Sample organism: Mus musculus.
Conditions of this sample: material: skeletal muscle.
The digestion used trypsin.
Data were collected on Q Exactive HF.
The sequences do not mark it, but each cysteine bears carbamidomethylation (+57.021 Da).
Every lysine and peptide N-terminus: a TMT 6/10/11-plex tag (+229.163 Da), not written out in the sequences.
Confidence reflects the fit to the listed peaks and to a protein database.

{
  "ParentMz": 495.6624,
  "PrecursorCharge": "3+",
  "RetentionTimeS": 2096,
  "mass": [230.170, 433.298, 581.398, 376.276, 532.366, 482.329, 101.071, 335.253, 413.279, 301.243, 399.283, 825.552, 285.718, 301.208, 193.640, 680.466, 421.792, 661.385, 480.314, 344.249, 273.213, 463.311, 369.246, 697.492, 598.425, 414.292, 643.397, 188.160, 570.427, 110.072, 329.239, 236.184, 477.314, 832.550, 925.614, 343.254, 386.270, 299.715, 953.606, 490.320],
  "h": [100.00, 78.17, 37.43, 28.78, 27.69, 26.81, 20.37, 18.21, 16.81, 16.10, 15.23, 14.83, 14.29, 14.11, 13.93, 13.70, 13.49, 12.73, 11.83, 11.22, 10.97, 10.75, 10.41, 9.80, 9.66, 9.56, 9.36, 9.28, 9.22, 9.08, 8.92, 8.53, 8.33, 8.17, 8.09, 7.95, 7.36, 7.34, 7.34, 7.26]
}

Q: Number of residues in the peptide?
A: Its length is 9 residues.

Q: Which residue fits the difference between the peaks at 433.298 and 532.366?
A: That is a gap of 99.068, so it matches valine (V) (residue mass 99.068).

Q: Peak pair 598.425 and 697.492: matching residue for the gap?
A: The gap equals 99.067 and corresponds to valine (V), which has a residue mass of 99.068.

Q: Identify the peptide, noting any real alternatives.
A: RLVVQQVGK
Confidence: secure, 99%

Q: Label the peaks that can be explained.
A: Q immonium (101.071), b1++ (193.640), cleaved tag (230.170), b3++ (299.715), y1+ (376.276), b1+ (386.270), b5++ (413.279), y2+ (433.298), b6++ (477.314), b2-NH3+ (482.329), y3+ (532.366), a3+ (570.427), b3-NH3+ (581.398), b3+ (598.425), y4-NH3+ (643.397), b4-NH3+ (680.466), b4+ (697.492), b5+ (825.552), a6+ (925.614), b6+ (953.606)

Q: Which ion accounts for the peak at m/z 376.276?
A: The ion at m/z 376.276 is y1+, corresponding to the last residue (K), charge 1+.

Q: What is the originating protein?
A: Obscurin (Obscn, A2AAJ9), residues 2023 to 2031.

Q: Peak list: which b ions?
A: b1, b3, b4, b5 and b6.